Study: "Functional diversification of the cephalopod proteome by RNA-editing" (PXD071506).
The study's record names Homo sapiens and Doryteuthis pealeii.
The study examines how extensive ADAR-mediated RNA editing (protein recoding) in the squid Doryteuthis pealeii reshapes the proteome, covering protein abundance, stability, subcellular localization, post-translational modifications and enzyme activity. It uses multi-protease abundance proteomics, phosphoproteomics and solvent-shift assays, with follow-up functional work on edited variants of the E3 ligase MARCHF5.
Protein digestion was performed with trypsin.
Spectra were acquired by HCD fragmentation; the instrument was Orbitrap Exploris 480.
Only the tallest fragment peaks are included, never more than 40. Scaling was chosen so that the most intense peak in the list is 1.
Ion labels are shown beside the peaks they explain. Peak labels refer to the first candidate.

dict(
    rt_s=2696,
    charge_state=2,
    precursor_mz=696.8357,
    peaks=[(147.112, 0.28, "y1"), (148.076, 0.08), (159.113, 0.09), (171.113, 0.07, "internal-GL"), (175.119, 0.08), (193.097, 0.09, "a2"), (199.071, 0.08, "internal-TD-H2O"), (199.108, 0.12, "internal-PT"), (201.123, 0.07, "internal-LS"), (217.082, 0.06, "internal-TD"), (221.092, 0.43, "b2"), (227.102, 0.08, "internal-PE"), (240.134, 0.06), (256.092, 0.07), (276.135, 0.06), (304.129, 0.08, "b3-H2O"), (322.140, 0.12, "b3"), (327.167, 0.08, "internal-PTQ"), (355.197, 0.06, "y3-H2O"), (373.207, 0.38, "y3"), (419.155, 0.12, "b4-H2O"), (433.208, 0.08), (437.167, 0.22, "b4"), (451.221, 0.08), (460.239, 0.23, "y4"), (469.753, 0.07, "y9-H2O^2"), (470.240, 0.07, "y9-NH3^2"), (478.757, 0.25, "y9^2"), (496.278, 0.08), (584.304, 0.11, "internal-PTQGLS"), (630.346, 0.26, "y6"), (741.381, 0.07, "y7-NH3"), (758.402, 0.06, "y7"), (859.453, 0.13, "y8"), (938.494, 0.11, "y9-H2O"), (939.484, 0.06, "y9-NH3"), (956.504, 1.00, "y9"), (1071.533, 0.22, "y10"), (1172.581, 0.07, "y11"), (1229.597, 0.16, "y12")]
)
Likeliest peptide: YGTDPTQGLSPEK
P(correct): 99%
PTMs: none; Precursor mass error: -0.0 ppm; Intensity explained: 88%; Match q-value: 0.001; Protein: Sodium/potassium-transporting ATPase subunit alpha (A4LAB2); Residues: 60-72; Order taken from the database: G8-L9, P11-E12